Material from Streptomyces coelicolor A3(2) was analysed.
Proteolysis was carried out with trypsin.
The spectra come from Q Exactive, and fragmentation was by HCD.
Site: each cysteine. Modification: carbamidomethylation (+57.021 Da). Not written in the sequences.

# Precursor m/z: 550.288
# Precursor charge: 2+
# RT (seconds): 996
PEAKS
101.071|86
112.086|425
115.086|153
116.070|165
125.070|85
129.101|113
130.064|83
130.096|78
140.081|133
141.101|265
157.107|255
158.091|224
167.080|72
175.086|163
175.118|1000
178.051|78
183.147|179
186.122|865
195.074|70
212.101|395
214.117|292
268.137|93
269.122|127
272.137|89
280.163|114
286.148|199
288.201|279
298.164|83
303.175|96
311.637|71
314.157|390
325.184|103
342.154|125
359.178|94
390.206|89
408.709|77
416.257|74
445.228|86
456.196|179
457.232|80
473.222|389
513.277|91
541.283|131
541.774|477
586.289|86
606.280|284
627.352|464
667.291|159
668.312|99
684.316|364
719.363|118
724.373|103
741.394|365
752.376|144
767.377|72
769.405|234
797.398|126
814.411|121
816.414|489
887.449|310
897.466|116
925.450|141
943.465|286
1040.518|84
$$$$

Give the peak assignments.
175.118 [y(1)]; 541.774 [precursor-NH3++]; 627.352 [y(5)]; 112.086 [immonium R-NH3]; 212.101 [int. NP]; 473.222 [b(3)]; 741.394 [y(6)]; 684.316 [b(5)]; 943.465 [y(7)]; 157.107 [y(1)-H2O]; 769.405 [a(6)]; 158.091 [y(1)-NH3]; 286.148 [y(2)-NH3]; 456.196 [b(3)-NH3]; 667.291 [b(5)-NH3]; 925.450 [b(7)]; 541.283 [precursor-H2O++]; 797.398 [b(6)]; 342.154 [b(2)-NH3]; 897.466 [a(7)]; 325.184 [int. PNI]; 724.373 [y(6)-NH3]; 303.175 [y(2)]; 359.178 [b(2)]; 513.277 [y(4)-NH3]; 101.071 [immonium Q]; 445.228 [a(3)]; 416.257 [y(3)]

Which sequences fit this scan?
RW[+15.9949]NPNIQR
Conf.: very likely, 90%

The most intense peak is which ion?
The signal at m/z 175.118 is annotated y(1): the last residue (R), charge 1+.

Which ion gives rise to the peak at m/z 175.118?
Peak m/z 175.118 -> y(1): the last residue (R), charge 1+.

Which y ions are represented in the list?
y1, y2, y3, y5, y6 and y7.